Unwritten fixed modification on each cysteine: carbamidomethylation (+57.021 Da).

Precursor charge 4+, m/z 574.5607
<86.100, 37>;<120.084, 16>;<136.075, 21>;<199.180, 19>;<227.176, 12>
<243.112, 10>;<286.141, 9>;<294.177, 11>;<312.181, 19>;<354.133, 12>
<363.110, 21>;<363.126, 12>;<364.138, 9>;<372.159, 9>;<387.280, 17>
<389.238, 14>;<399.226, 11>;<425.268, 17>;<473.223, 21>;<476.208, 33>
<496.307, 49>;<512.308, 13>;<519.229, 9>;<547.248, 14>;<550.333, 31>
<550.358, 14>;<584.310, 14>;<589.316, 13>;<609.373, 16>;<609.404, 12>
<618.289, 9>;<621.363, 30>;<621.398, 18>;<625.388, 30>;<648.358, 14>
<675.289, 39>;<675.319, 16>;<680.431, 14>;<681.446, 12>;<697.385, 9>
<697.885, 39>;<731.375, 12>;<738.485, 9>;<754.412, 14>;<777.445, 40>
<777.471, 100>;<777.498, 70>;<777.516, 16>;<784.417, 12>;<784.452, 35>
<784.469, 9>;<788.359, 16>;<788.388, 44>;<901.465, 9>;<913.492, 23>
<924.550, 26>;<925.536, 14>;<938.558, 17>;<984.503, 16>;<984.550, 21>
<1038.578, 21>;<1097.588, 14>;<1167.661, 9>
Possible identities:
1. CMALAQLLVEQNFPAIAIHR	firm
Mods: only the fixed ones
Calculated monoisotopic mass: 2294.2028 Da
Bonds covered: 15 of 19
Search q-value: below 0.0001
Species: Homo sapiens
Order not shown by the fragments: C1-A3, E10-Q11, H19-R20
Peak assignments: 777.471 = y7; 496.307 = y4; 788.388 = b7; 697.885 = y12^2; 675.289 = b6; 86.100 = immonium L/I; 476.208 = b4; 924.550 = y8; 1038.578 = y9; 363.110 = b3; 312.181 = y2; 425.268 = y3; 120.084 = immonium F; 609.373 = y5; 547.248 = b5; 680.431 = y6; 754.412 = y13^2; 389.238 = y7^2; 648.358 = y11^2; 901.465 = b8

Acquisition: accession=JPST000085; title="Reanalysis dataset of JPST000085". Biological source: Homo sapiens. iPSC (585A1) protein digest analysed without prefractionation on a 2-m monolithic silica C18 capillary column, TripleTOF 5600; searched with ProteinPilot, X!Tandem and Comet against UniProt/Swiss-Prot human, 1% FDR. The sample: strain: 585A1 induced pluripotent stem cell line; material: cells. The enzyme used for digestion was trypsin. The instrument in this experiment was TripleTOF 5600.